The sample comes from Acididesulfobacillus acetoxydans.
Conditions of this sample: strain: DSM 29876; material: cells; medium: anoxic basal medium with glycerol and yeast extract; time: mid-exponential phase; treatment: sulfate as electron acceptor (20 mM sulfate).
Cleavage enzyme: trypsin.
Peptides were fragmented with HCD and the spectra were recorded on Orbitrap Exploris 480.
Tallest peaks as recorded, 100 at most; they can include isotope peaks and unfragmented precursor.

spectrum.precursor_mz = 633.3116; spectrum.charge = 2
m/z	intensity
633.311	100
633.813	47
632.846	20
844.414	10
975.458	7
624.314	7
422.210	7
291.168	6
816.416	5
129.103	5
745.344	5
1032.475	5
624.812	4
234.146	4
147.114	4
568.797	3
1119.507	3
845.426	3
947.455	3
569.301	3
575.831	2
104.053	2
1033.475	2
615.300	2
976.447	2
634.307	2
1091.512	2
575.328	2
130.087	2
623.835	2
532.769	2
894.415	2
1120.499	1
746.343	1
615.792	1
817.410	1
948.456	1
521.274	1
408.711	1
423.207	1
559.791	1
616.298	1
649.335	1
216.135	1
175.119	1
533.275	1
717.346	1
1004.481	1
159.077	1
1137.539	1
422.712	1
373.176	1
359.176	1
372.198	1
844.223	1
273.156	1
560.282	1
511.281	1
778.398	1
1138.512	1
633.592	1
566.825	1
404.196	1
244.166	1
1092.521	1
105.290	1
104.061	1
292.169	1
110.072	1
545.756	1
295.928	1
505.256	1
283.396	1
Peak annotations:
ion	m/z
immonium M	104.053
y1-H2O	129.103
y1-NH3	130.087
y1	147.114
b2	159.077
y2-H2O	216.135
y2	234.146
y3-H2O	273.156
y3	291.168
y3 iso1	292.169
MGAV internal	359.176
b4	372.198
b9++	373.176
y4-H2O	404.196
y4	422.210
y5	521.274
y12-NH3++	545.756
p++	633.311
p++ iso1	633.813
y7	649.335
a9	717.346
b9	745.344
b9 iso1	746.343
a10	816.416
b10	844.414
y10	894.415
a11	947.455
a11 iso1	948.456
b11	975.458
a12	1004.481
b12	1032.475
b12 iso1	1033.475
a13	1091.512
a13 iso1	1092.521
b13	1119.507
Interpretation: SAGRGGMGAVMGSK
Chance of being right: 0.99
Formula: C49H88N18O17S2 | Theoretical neutral mass: 1264.6016 Da | Mass error: +5.5 ppm | Matched intensity: 76% | Cleavages seen: 8 of 13 | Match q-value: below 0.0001 | Source protein: Aldehyde ferredoxin oxidoreductase (DEACI_1412, A0A8S0WN67) | Location: 181-194 | Neutral mass: 1264.609 Da